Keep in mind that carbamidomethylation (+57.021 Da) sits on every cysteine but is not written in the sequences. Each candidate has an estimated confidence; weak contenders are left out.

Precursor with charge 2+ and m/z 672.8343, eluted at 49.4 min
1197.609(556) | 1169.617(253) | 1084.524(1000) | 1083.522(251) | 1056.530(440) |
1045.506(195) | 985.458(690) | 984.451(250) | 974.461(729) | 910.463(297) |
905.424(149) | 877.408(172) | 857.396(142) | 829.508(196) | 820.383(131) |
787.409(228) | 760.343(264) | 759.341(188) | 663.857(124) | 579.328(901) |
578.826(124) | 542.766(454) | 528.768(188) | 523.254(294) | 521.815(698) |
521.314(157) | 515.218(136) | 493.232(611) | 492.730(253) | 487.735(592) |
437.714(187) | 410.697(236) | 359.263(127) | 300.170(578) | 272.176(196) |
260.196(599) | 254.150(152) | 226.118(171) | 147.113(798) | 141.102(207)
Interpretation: LWAPGPAAADM[+15.9949]TK (90%)
Mods: oxidation on M11
Molecular formula: C60H93N15O18S
Calculated monoisotopic mass: 1343.6544 Da
Precursor mass error: -0.2 ppm
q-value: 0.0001
Species: Bos taurus
Observed mass: 1343.654 Da
Order not fixed by the main ion series: L1-W2, P6-T12
What each peak is: 147.113 = y1 +K | 820.383 = y8 | 410.697 = y8++ | 877.408 = y9 +G | 974.461 = y10 +P | 487.735 = y10++ | 1045.506 = y11 +A | 523.254 = y11++ | 300.170 = b2 +LW | 910.463 = y10-CH4SO | 272.176 = a2 | 226.118 = int. APG

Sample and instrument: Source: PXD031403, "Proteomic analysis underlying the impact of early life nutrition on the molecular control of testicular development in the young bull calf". Organism(s): Bos taurus. Recorded for this sample: material: testes parenchyma. The peptides result from digestion with trypsin. How were the spectra acquired? On Q Exactive, using HCD.